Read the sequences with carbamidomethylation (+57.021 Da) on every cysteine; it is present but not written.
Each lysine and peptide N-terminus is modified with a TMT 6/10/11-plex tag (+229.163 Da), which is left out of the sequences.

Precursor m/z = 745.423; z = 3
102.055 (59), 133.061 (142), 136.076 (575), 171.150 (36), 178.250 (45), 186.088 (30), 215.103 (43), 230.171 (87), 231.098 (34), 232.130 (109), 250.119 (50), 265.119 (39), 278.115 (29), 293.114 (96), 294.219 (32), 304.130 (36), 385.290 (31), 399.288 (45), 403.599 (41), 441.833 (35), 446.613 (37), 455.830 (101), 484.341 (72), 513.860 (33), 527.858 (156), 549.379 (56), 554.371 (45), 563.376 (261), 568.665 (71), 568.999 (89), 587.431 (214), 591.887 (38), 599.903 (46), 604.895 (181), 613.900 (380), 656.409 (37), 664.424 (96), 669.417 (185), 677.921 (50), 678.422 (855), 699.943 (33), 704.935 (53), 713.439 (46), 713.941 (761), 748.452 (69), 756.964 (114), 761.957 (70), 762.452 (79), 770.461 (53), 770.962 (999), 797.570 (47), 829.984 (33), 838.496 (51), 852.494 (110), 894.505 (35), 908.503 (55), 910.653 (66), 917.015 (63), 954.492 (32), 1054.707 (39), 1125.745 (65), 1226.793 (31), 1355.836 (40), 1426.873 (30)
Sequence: KPLIGSATEANYEAVVN
Probability correct: 99%
Competing matches: none
Theoretical neutral mass: 2233.2360 Da | Cleavages seen: 14 of 16 | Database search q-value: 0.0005 | Species: Desulfitobacterium hafniense | Order taken from the database: P2-L3, A14-V15
Peak identities: 102.055 is immonium E; 133.061 is y1; 136.076 is immonium Y; 186.088 is AN internal; 215.103 is y2-NH3; 230.171 is whole tag; 231.098 is TE internal; 232.130 is y2; 250.119 is NY-CO internal; 265.119 is YE-CO internal; 278.115 is NY internal; 293.114 is YE internal; 294.219 is b1²⁺; 399.288 is b3²⁺; 455.830 is b4²⁺; 484.341 is b5²⁺; 527.858 is b6²⁺; 554.371 is b7-H2O²⁺; 563.376 is b7²⁺; 587.431 is b1; 604.895 is b8-H2O²⁺; 613.900 is b8²⁺; 669.417 is b9-H2O²⁺; 678.422 is b9²⁺; 704.935 is b10-H2O²⁺; 713.941 is b10²⁺; 761.957 is b11-H2O²⁺; 762.452 is b11-NH3²⁺; 770.962 is b11²⁺; 797.570 is b3; 852.494 is b12²⁺; 908.503 is b13-NH3²⁺; 910.653 is b4; 917.015 is b13²⁺; 1054.707 is b6; 1125.745 is b7; 1226.793 is b8; 1355.836 is b9; 1426.873 is b10

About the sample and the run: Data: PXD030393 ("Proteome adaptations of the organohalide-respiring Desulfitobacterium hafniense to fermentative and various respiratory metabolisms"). The sample was obtained from Desulfitobacterium hafniense DCB-2. Proteins were proteolysed with trypsin. MS/MS on Orbitrap Fusion Lumos, fragmentation by HCD.